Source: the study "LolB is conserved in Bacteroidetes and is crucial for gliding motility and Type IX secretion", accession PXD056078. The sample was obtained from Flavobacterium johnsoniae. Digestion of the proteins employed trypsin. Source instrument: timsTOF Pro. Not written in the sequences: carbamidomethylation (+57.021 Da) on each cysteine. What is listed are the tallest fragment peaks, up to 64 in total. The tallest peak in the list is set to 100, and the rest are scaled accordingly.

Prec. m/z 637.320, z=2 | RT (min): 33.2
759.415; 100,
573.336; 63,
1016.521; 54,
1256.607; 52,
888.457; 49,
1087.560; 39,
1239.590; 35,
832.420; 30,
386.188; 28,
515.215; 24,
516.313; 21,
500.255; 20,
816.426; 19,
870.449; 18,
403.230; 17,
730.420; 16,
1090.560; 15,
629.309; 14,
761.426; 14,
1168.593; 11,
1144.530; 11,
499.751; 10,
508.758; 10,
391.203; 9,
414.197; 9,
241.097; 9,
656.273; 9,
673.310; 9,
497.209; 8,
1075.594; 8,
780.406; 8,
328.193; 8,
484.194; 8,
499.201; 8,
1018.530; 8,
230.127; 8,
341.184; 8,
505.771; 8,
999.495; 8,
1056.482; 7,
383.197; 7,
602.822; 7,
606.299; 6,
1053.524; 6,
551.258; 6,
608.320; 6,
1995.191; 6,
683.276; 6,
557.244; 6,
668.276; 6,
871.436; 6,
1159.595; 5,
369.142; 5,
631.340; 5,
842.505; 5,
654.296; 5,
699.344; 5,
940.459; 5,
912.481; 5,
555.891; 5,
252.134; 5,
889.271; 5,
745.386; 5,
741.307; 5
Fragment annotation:
* 403.230 = y4
* 516.313 = y5 +I
* 573.336 = y6 +G
* 759.415 = y7 +W
* 888.457 = y8 +E
* 1016.521 = y9 +Q
* 508.758 = y9(2+)
* 1087.560 = y10 +A
* 386.188 = b3 +WAQ
* 515.215 = b4 +E
* 1056.482 = b9
* 870.449 = y8-H2O
* 871.436 = y8-NH3
* 999.495 = y9-NH3
* 499.751 = y9-H2O(2+)
* 500.255 = y9-NH3(2+)
* 497.209 = b4-H2O
* 741.307 = b6-NH3
* 230.127 = a2
Candidate sequences: {"WAQEWGIGQAK": "99%"}
PTMs: none; Theoretical neutral mass: 1272.6251 Da; Explained intensity: 52%; Backbone bonds with an ion: 8 of 10; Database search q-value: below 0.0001; Protein: TPM domain-containing protein (SAMN05444388_113104, A0A1M5UDL9); Species: Flavobacterium johnsoniae; Neutral mass: 1272.625 Da; Stretches of unproven order: G8-Q9, A10-K11